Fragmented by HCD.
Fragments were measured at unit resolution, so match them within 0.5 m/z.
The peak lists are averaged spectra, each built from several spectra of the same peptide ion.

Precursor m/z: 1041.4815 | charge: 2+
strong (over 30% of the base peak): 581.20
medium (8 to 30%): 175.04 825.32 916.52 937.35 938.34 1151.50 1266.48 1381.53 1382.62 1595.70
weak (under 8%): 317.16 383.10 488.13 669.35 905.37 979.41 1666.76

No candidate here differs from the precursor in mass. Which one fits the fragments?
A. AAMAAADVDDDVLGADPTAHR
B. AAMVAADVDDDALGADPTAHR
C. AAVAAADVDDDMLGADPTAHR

Answer: A
For the b and y ions, the match counts are 10 for A, 5 for B and 5 for C.

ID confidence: 0.99
Fragment ions:
175.04 y1
317.16 a4
383.10 y3
581.20 y5
825.32 y16-18(2+) or y16-17(2+)
905.37 y18(2+)
937.35 y9
938.34 y9 iso1
1151.50 y11
1266.48 y12
1381.53 y13
1382.62 y13 iso1
1595.70 y15
1666.76 y16